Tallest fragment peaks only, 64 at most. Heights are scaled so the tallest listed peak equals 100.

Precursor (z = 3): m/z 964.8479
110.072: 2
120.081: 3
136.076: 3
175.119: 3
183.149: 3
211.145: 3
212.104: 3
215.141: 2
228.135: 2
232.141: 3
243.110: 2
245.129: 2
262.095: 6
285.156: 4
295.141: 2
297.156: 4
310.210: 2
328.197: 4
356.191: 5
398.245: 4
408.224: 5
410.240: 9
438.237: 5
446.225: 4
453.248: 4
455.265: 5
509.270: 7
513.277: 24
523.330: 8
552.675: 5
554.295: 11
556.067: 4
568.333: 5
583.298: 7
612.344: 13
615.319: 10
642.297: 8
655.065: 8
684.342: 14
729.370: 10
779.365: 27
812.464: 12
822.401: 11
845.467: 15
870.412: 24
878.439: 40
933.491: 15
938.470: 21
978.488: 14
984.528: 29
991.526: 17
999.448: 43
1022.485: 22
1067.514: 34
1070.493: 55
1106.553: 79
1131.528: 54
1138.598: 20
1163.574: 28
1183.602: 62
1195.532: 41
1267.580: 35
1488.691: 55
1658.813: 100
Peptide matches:
#1 LGNAVLLPAGSLQGLSAFLAEGETHVDGR [highly likely, 90%]
PTMs: none; Elemental formula: C127H206N36O41; Theoretical neutral mass: 2891.5141 Da; Share of listed intensity explained: 39%; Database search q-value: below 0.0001
Marked peaks:
175.12: y(1) +R
232.14: y(2) +G
583.30: y(5) +HVD
684.34: y(6) +T
870.41: y(8) +GE
999.45: y(9) +E
1070.49: y(10) +A
1488.69: y(14)
1658.81: y(16) +GL
1106.55: y(22)++
285.16: b(3) +LGN
356.19: b(4) +A
455.27: b(5) +V
438.24: b(5)-NH3
328.20: a(4)
243.11: internal GNA
554.30: internal PAGSLQ
110.07: H immonium
120.08: F immonium

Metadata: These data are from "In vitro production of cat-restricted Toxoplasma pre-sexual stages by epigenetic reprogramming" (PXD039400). Species listed for the study: Homo sapiens and Toxoplasma gondii RH. Sample details: strain: RH AP2XII-1 mAID / AP2XI-2 mAID; material: infected human foreskin fibroblast cells; genotype: AP2XII-1 and AP2XI-2 conditional double knockdown (auxin-inducible degron); treatment: indole-3-acetic acid (AP2 depletion); time: 48 h; medium: DMEM with 10% fetal bovine serum. Cleaved with trypsin. Data were collected on Q Exactive HF.